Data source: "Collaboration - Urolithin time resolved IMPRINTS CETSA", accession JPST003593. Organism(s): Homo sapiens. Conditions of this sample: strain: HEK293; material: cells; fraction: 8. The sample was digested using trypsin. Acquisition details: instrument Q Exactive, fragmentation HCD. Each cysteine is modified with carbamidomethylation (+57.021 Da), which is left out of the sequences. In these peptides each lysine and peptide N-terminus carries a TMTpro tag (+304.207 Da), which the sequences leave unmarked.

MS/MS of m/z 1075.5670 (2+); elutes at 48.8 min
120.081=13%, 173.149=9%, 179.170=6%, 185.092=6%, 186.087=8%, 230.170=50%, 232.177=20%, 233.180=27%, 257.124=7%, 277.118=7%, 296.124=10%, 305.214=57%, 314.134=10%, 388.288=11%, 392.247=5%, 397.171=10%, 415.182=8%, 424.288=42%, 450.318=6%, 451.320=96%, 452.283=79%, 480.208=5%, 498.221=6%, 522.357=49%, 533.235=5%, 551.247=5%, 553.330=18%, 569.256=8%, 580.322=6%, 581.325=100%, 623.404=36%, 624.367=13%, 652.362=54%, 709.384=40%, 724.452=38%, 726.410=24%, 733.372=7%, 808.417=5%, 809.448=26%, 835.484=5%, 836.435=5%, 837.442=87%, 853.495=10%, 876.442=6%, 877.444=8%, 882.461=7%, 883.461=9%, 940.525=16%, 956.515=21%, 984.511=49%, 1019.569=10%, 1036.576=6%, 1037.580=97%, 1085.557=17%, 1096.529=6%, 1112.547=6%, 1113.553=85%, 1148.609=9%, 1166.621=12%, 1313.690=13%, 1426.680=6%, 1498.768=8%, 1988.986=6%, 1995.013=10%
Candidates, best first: {"FEAGQFEPSETTAK": "99%"}
Mods: only the fixed ones
Chemical formula: C84[13C]14H150N18[15N]4O31
Error: +0.3 ppm
Share of listed intensity explained: 81%
Cleavages seen: 13 of 13
Fragment matches:
451.320	y_1
522.357	y_2
623.404	y_3
724.452	y_4
853.495	y_5
940.525	y_6
1037.580	y_7
1166.621	y_8
1313.690	y_9
1498.768	y_11
452.283	b_1
581.325	b_2
652.362	b_3
709.384	b_4
837.442	b_5
984.511	b_6
1113.553	b_7
1426.680	b_10
835.484	y_5-H2O
1019.569	y_7-H2O
1148.609	y_8-H2O
1096.529	b_7-NH3
424.288	a_1
553.330	a_2
624.367	a_3
809.448	a_5
956.515	a_6
1085.557	a_7
185.092	int(PS)
186.087	int(GQ)
257.124	int(AGQ)
277.118	int(FE)
296.124	int(EPS-H2O)
314.134	int(EPS)
415.182	int(PSET)
120.081	imm(F)
305.214	tag ion